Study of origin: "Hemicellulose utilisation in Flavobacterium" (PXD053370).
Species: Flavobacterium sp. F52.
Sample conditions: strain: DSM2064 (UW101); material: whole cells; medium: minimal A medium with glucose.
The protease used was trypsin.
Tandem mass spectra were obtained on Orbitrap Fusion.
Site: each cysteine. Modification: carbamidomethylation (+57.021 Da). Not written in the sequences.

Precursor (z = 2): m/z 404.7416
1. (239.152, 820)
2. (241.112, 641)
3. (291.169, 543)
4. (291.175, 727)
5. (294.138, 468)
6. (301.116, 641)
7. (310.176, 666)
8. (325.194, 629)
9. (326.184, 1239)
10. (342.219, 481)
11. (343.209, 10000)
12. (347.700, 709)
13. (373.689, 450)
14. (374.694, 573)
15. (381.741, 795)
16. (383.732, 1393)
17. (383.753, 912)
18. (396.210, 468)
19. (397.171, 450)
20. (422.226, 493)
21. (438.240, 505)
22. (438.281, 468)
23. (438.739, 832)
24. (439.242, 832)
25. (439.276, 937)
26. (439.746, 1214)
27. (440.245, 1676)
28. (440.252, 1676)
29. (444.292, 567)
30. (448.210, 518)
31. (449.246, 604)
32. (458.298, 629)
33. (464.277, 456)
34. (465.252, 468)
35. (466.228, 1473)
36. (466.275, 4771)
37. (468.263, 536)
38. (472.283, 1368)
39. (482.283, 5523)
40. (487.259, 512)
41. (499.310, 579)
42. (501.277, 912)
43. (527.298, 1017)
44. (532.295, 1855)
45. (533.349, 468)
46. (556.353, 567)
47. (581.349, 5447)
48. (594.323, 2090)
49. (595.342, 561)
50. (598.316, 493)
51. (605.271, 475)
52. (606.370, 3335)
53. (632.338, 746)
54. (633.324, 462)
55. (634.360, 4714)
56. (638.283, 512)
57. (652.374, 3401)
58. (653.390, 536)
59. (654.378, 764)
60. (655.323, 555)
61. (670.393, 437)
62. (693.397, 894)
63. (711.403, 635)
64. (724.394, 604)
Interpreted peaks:
y(5) 2+: 291.18
b(3)-NH3: 310.18
y(4)-NH3: 465.25
y(4): 482.28
y(5): 581.35
a(6): 606.37
b(6): 634.36
Suggested sequence: NIVGIHR 0.80